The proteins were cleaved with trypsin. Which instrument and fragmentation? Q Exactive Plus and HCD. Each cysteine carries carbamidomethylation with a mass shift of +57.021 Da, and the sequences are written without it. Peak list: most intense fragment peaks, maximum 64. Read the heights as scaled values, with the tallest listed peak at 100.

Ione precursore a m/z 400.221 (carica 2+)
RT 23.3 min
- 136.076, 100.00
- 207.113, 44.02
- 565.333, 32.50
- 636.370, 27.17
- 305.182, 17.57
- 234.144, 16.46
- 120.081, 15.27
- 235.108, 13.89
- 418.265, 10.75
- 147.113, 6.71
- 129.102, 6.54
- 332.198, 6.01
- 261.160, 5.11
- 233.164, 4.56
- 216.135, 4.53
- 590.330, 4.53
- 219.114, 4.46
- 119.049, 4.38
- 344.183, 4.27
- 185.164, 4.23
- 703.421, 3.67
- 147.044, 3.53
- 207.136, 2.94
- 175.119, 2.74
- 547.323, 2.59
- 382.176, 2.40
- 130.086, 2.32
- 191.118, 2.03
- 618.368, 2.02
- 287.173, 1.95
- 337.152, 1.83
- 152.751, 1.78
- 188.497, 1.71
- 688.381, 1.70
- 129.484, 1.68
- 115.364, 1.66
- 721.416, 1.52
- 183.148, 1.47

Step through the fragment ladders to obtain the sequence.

The precursor's neutral mass is 798.427 Da, given m/z 400.221 and charge 2+.

y ions in order from the C-terminus, measured from water plus a proton (19.018):
y1 147.113: +128.095 = K
y2 234.144: +87.031 = S
y3 305.182: +71.038 = A
y4 418.265: +113.083 = L/I
y5 565.333: +147.068 = F
y6 636.370: +71.037 = A
Whole peptide (MH+) minus the last y ion: 163.06 = Y

For the b series, read from the N-terminus and start from a proton (1.007):
b2 235.108: +234.101 = a gap, perhaps A + Y, or F + S, or H + P
b3 382.176: +147.068 = F

Result: YAFLASK, 798.428 Da (calculated). These steps cannot tell L from I.

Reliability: 99%
Peak identities: {"imm F": 120.081, "y1-H2O": 129.102, "y1-NH3": 130.086, "imm Y": 136.076, "y1": 147.113, "internal AF-CO": 191.118, "a2": 207.113, "y2-H2O": 216.135, "internal AF": 219.114, "internal FL-CO": 233.164, "y2": 234.144, "b2": 235.108, "internal FL": 261.160, "y3-H2O": 287.173, "y3": 305.182, "internal AFL": 332.198, "b3": 382.176, "y4": 418.265, "y5-H2O": 547.323, "y5": 565.333, "y6": 636.370}